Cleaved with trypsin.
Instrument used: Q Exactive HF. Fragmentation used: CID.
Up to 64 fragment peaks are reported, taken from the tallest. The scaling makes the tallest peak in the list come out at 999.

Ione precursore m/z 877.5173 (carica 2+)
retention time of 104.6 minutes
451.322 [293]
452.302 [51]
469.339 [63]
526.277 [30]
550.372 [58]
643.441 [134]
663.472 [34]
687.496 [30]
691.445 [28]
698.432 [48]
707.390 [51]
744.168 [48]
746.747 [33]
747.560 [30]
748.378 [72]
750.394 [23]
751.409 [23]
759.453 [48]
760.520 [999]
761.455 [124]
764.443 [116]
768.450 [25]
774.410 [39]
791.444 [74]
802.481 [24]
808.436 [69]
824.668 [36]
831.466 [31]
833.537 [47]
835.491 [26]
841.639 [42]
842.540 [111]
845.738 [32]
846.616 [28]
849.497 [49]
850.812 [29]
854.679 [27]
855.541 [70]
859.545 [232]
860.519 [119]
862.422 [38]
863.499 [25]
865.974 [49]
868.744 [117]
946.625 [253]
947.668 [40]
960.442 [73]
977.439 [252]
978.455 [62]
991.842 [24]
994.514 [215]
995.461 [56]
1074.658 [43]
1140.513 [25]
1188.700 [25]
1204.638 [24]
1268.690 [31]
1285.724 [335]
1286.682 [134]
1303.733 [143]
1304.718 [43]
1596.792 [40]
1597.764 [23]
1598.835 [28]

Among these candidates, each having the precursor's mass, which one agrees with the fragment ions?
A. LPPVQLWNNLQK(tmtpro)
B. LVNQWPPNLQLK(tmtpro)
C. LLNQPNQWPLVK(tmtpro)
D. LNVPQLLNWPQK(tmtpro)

Chosen: C (LLNQPNQWPLVK(tmtpro)).

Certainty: 0.99
Peak assignments:
ion	m/z
y1	451.322
y2	550.372
y3	663.472
y9²⁺	707.390
y4	760.520
y10²⁺	764.443
b7	808.436
y5	946.625
b8	994.514
y6	1074.658
y7	1188.700
b10	1204.638
y8-NH3	1268.690
y8	1285.724
b11-NH3	1286.682
b11	1303.733
b11 isotope	1304.718